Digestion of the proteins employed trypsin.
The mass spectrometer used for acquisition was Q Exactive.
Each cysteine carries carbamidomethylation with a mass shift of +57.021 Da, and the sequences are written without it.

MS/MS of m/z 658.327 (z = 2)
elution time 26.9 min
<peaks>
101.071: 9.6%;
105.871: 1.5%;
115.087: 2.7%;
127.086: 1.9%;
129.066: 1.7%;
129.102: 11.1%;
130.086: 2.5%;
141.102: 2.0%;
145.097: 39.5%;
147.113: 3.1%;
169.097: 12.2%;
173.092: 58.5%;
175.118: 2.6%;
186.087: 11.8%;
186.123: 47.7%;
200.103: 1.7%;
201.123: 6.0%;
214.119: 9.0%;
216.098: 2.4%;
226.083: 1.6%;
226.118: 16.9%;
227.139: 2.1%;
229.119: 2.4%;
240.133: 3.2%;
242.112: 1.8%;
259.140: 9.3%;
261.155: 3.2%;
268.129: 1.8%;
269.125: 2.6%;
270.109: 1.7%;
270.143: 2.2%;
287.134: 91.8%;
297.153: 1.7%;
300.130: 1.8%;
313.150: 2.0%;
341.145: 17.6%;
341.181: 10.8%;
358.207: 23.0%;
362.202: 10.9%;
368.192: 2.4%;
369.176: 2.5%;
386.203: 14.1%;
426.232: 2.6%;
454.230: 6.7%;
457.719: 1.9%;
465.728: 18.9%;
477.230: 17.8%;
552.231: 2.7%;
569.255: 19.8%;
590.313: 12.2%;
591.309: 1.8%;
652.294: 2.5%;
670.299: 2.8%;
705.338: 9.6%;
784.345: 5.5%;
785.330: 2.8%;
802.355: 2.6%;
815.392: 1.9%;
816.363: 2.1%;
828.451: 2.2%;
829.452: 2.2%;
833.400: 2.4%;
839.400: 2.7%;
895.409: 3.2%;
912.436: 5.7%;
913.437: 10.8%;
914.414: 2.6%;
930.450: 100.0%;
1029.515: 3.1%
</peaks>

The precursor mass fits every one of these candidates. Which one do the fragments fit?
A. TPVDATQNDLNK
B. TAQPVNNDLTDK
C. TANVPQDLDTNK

C
b and y ion matches: 2 for A, 4 for B and 13 for C.

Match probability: 99%
Marked peaks:
101.07: immonium Q
129.10: y1-18
130.09: y1-17
145.10: a2
147.11: y1
173.09: b2
186.09: internal AN
186.12: internal NV-28
201.12: internal DL-28
214.12: internal NV
216.10: internal TN
226.12: internal PQ
229.12: internal DL
259.14: a3
261.16: y2
269.13: b3-18
270.11: b3-17
287.13: b3
341.15: internal PQD
358.21: a4
362.20: y3
368.19: b4-18
369.18: b4-17
386.20: b4
454.23: internal PQDL
465.73: y8^2
477.23: y4
569.26: internal PQDLD
590.31: y5
670.30: internal PQDLDT
705.34: y6
815.39: y7-18
833.40: y7
912.44: y8-18
930.45: y8
1029.52: y9